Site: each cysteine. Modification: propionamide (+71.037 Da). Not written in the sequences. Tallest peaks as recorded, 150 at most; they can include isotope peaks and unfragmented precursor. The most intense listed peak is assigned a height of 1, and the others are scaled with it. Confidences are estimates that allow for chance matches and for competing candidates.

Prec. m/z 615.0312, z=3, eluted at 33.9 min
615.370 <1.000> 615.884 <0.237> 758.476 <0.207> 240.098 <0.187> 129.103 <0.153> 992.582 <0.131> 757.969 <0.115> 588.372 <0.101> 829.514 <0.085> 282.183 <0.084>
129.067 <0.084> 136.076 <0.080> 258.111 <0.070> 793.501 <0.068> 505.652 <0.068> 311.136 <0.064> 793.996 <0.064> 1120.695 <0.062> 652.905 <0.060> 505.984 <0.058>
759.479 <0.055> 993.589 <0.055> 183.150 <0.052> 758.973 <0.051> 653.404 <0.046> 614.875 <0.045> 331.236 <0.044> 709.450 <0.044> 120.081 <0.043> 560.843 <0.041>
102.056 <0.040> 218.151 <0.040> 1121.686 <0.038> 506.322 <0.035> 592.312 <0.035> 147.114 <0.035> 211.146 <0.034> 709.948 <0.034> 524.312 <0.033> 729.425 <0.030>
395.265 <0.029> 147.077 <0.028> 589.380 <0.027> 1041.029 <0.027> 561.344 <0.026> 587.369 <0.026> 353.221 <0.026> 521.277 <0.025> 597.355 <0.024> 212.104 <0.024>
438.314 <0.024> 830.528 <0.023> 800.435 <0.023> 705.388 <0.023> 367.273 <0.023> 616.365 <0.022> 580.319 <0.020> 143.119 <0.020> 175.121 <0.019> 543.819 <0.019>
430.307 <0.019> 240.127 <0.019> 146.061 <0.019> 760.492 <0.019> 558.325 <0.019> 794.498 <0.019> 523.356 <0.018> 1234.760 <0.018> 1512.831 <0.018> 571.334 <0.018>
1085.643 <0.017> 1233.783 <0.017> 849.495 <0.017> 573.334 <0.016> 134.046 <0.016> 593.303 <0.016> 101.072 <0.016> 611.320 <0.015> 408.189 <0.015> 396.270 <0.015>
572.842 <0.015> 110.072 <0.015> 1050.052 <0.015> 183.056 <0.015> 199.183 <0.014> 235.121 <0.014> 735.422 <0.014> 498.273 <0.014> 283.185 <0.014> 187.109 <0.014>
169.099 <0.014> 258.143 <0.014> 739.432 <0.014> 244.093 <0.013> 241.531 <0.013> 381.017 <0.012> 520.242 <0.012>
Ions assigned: 101.072 Imm-Q; 102.056 a1; 129.067 internal AG; 129.103 y1-H2O; 136.076 Imm-Y; 147.114 y1; 169.099 internal AP; 183.150 internal PL-CO; 211.146 internal PL; 218.151 y2; 240.098 b2-H2O; 258.111 b2; 282.183 internal APL; 283.185 internal APL 13C; 311.136 b3-H2O; 331.236 y3; 353.221 internal APLA; 395.265 internal PLAI; 396.270 internal PLAI 13C; 408.189 b4-H2O; 430.307 y4; 505.652 y15(3+); 505.984 y15(3+) 13C; 506.322 y15(3+) 13C2; 521.277 b5-H2O; 560.843 y11(2+); 561.344 y11(2+) 13C; 571.334 y6-NH3; 588.372 y6; 589.380 y6 13C; 592.312 b6-H2O; 593.303 b6-NH3; 652.905 y13(2+); 653.404 y13(2+) 13C; 705.388 b7-H2O; 709.450 y14(2+); 709.948 y14(2+) 13C; 757.969 y15(2+); 758.476 y8; 759.479 y8 13C; 793.501 y16(2+); 793.996 y16(2+) 13C; 794.498 y16(2+) 13C2; 829.514 y9; 992.582 y10; 993.589 y10 13C; 1120.695 y11; 1233.783 y12; 1512.831 b15
Assignment: EQAPLAIKYAGISAVLAK
How sure: 99%
PTMs: none
Molecular formula: C85H143N21O24
Precursor mass error: +5.6 ppm
Intensity explained: 55%
Source protein: 3-isopropylmalate dehydratase small subunit (leuD, A0A1M6IT39)
Position in protein: 69-86
Precursor neutral mass: 1842.072 Da

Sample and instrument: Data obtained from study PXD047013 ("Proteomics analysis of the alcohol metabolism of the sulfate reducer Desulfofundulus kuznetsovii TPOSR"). Species: Desulfofundulus sp. TPOSR. Peptides were produced with trypsin as the protease. Acquisition: HCD on Orbitrap Exploris 480.